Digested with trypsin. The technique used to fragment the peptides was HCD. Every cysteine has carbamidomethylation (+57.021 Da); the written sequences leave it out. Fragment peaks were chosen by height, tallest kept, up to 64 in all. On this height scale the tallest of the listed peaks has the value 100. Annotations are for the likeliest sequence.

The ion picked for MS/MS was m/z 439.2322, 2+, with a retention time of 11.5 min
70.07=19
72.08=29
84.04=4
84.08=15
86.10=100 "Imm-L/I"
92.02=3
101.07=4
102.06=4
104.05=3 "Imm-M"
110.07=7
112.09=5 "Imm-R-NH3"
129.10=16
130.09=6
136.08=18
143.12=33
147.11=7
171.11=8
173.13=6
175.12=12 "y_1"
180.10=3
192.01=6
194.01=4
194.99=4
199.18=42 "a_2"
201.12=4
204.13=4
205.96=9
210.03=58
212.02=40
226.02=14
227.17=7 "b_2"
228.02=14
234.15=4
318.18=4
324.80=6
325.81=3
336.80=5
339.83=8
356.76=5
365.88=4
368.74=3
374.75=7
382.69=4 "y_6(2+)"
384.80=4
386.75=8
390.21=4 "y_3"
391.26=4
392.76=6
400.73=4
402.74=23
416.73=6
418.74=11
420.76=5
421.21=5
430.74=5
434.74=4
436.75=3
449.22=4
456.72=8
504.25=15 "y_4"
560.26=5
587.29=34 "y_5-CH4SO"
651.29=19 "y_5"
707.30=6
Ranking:
* LIM[Oxidation]NTNR, probability 99%
Theoretical neutral mass: 876.4487 Da; Precursor mass error: +1.3 ppm; Intensity explained: 33%; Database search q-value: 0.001; Residues whose order the peaks leave open: T5-N6